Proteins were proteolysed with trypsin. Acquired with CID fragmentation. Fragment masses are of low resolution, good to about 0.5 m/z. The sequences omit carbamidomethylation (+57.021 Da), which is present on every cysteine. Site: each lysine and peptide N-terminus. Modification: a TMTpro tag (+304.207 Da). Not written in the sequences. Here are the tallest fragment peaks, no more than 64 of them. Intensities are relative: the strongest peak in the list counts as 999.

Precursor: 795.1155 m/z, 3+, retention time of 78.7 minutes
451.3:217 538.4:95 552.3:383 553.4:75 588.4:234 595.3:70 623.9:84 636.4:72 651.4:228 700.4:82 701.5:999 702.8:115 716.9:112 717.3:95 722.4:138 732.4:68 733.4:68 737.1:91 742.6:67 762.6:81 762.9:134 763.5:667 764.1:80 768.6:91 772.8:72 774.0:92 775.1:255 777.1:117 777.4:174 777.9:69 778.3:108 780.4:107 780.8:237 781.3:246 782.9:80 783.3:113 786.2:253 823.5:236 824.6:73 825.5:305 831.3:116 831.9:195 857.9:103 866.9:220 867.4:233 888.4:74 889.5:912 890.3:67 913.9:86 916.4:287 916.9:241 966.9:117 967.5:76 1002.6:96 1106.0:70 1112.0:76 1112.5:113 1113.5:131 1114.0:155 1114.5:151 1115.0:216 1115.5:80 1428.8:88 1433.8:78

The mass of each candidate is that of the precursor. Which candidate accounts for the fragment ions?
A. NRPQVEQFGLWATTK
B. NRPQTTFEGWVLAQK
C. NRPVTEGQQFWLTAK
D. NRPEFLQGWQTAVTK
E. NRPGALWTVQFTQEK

Best fit: D
Compare the matched b and y ions: 6 for A, 7 for B, 4 for C, 13 for D and 3 for E.

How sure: almost certain
Peak identities:
| m/z | ion |
|---|---|
| 451.3 | y1 |
| 552.3 | y2 |
| 553.4 | y2 iso1 |
| 595.3 | b7(2+) |
| 623.9 | b8(2+) |
| 651.4 | y3 |
| 716.9 | b9(2+) |
| 722.4 | y4 |
| 780.8 | b10(2+) |
| 782.9 | y11-18(2+) |
| 823.5 | y5 |
| 824.6 | y5 iso1 |
| 831.9 | b11(2+) |
| 857.9 | b12-18(2+) |
| 866.9 | b12(2+) |
| 916.4 | b13(2+) |
| 966.9 | b14(2+) |